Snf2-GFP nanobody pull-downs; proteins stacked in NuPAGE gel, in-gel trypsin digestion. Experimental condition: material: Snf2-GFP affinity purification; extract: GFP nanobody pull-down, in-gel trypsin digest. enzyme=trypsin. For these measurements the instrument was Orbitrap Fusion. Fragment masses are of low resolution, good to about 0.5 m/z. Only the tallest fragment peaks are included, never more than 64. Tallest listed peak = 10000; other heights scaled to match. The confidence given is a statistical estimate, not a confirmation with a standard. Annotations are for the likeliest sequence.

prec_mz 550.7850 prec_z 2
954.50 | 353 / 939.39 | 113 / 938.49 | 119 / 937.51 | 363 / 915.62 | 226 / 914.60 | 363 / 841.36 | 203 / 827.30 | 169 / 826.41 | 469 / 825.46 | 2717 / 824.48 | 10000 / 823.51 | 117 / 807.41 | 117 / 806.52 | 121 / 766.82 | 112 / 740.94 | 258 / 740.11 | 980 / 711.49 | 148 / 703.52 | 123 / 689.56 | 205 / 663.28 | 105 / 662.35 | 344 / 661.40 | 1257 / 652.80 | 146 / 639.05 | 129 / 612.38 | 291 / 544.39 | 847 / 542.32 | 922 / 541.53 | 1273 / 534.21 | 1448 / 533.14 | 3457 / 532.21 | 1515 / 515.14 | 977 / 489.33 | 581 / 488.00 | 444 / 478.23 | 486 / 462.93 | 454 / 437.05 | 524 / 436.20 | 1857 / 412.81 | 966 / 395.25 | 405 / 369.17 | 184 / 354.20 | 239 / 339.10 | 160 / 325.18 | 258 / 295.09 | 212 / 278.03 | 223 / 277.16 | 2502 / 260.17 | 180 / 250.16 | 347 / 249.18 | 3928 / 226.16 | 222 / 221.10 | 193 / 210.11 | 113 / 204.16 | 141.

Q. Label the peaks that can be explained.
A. {"a2": 249.18, "b2": 277.16, "y6²⁺": 412.81, "y4": 489.33, "b4": 612.38, "y5": 661.40, "y5 iso1": 662.35, "y6": 824.48, "y6 iso1": 825.46, "b6": 841.36, "b7": 954.50}

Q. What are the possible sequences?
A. YLYD(cam)TQLK
Certainty: probable

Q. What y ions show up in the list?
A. y4, y5 and y6.

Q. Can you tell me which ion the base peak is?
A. It is y6 at m/z 824.48: the last 6 residues (YDTQLK), charge 1+.